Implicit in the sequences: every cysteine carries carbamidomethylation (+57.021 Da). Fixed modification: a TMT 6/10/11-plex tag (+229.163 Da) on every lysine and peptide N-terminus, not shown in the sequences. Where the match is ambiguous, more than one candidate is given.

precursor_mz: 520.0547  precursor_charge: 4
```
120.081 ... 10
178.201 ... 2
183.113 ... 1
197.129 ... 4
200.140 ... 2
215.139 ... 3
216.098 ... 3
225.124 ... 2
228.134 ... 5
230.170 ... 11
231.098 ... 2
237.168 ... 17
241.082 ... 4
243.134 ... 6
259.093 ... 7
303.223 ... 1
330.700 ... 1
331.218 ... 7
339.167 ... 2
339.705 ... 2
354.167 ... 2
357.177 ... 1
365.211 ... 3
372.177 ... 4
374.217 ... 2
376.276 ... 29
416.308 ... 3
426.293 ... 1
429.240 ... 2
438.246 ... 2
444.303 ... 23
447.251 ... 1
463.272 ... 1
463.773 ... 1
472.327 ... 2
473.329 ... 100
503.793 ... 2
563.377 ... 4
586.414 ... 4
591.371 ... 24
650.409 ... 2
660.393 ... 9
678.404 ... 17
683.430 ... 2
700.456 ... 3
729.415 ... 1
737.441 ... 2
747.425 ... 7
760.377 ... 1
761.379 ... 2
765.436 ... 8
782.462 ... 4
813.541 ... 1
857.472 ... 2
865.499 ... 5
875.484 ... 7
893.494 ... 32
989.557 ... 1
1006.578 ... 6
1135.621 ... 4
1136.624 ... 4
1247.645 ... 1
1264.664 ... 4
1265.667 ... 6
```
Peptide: TLFSSQIEELNLPK
Est. probability: 0.99
Formula: C89[13C]8H159N19[15N]2O28
Mass error: +1.2 ppm
Share of listed intensity explained: 91%
Bonds covered: 13 of 13
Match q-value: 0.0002
From protein: Serine (or cysteine) peptidase inhibitor, clade A, member 3K (Serpina3k, A0A0R4J0I1)
Position in protein: 301-314
Marked peaks: 473.329 (y2+) | 893.494 (b6+) | 376.276 (y1+) | 591.371 (b3+) | 444.303 (b2+) | 237.168 (y2++) | 678.404 (b4+) | 230.170 (cleaved tag) | 120.081 (F immonium) | 660.393 (b4-H2O+) | 765.436 (b5+) | 331.218 (b1+) | 259.093 (EE internal) | 747.425 (b5-H2O+) | 875.484 (b6-H2O+) | 1006.578 (b7+) | 243.134 (IE internal) | 1265.667 (b9+ isotope) | 865.499 (a6+) | 228.134 (LN internal) | 372.177 (IEE internal) | 1136.624 (b8+ isotope) | 1264.664 (b9+) | 241.082 (EE-H2O internal) | 1135.621 (b8+) | 586.414 (y3+) | 563.377 (a3+) | 215.139 (IE-CO internal) | 700.456 (y4+) | 416.308 (a2+) | 216.098 (SQ internal) | 354.167 (IEE-H2O internal) | 737.441 (a5+) | 225.124 (IE-H2O internal) | 339.167 (ELN-H2O internal) | 200.140 (LN-CO internal) | 650.409 (a4+) | 683.430 (y4-NH3+) | 231.098 (EE-CO internal) | 303.223 (a1+) | 1247.645 (b9-NH3+) | 426.293 (b2-H2O+) | 357.177 (ELN internal) | 989.557 (b7-NH3+) | 813.541 (y5+)

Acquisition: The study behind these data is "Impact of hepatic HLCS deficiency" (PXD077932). In terms of species, the sample is from Mus musculus. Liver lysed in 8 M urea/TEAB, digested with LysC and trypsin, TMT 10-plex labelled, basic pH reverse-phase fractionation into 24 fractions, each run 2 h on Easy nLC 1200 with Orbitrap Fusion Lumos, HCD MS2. Experimental condition: run type: fraction series; material: liver; genotype: Hlcs floxed; time: 24 h fasted; tmt mix: eGFP-injected control and iCre-injected Hlcs liver knockout; fraction: 10. The protein sample was treated with trypsin for digestion. Fragmentation: HCD; instrument: Orbitrap Fusion Lumos.